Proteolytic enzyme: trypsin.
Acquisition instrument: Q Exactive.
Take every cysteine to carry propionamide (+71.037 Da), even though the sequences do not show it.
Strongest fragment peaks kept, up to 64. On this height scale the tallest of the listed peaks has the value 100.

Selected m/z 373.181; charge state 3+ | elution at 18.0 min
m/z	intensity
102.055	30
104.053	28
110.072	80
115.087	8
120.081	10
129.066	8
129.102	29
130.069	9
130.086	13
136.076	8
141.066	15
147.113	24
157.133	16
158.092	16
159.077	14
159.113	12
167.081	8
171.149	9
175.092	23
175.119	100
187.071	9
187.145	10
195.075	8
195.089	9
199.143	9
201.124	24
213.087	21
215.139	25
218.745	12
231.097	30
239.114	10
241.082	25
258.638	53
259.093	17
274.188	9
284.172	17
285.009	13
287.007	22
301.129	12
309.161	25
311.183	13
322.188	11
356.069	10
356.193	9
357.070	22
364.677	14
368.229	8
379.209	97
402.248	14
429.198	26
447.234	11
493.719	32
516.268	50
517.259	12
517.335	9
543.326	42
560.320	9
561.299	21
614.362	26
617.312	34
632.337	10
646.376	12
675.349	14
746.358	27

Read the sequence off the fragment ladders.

The 3+ precursor ion, m/z 373.181, has neutral mass 1116.521 Da.

Stepping through the y ions from the C-terminus, beginning from water plus a proton (19.018):
y1 175.119: +156.101 = R
y2 322.188: +147.069 = F
y3 379.209: +57.021 = G
y4 516.268: +137.059 = H
y5 617.312: +101.044 = T
y6 746.358: +129.046 = E
From the final y ion to the whole peptide (MH+): 371.17 = an unresolved gap

Combined: [gap 371.17]ETHGFR. These steps give only the mass of each gap.

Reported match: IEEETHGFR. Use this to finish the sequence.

Gap 371.17 -> IEE (371.169)
Peptide mass: 1116.520 Da (calculated).

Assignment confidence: high, 99%
Fragment assignments: imm E at 102.055; imm H at 110.072; imm F at 120.081; y1-NH3 at 158.092; y1 at 175.119; HG internal at 195.089; ET-H2O internal at 213.087; a2 at 215.139; ET internal at 231.097; TH internal at 239.114; EE-H2O internal at 241.082; y4++ at 258.638; EE internal at 259.093; y5++ at 309.161; y2 at 322.188; y6-H2O++ at 364.677; y3 at 379.209; y7-H2O++ at 429.198; y8-H2O++ at 493.719; y4 at 516.268; y5 at 617.312; y6 at 746.358